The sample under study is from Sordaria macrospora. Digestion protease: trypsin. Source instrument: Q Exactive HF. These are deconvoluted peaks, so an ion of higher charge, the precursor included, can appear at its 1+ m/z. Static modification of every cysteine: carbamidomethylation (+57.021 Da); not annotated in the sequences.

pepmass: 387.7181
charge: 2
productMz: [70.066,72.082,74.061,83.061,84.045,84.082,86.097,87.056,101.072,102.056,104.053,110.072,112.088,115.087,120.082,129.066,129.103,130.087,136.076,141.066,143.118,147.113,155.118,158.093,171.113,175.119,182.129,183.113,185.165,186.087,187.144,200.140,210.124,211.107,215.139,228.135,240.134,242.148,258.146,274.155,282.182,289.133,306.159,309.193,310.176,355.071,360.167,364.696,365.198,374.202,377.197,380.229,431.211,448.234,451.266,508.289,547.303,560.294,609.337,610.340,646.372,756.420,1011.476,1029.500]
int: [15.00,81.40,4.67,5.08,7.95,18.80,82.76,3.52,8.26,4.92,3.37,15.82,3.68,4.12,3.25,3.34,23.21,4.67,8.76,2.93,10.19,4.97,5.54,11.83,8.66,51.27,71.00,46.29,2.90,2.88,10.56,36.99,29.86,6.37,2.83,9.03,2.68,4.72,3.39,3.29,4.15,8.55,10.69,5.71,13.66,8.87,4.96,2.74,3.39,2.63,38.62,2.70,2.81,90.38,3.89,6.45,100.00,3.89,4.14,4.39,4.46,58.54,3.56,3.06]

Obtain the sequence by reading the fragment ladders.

The neutral mass is 773.422 Da for the 2+ precursor at m/z 387.7181.

y ions read from the C-terminal end; the starting point is water plus a proton (19.018):
y1 175.119: +156.101 = R
y2 306.159: +131.040 = M
y3 377.197: +71.038 = A
y4 448.234: +71.037 = A
y5 547.303: +99.069 = V
y6 646.372: +99.069 = V
What remains between the final y ion and the whole peptide (MH+)? 128.06 = Q

The peptide QVVAAMR is the match, with a theoretical mass of 773.422 Da.

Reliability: almost certain, 99%
Fragment annotation: [(175.119, "y1"), (306.159, "y2"), (377.197, "y3"), (448.234, "y4"), (547.303, "y5"), (274.155, "y5^2+"), (646.372, "y6"), (228.135, "b2"), (158.093, "y1-17"), (289.133, "y2-17"), (360.167, "y3-17"), (431.211, "y4-17"), (210.124, "b2-18"), (211.107, "b2-17"), (309.193, "b3-18"), (310.176, "b3-17"), (380.229, "b4-18"), (451.266, "b5-18"), (101.072, "a1"), (200.140, "a2"), (143.118, "int. VA-28"), (171.113, "int. VA"), (242.148, "int. VAA"), (72.082, "imm(V)"), (84.045, "imm(Q-17)"), (104.053, "imm(M)"), (112.088, "imm(R-17)")]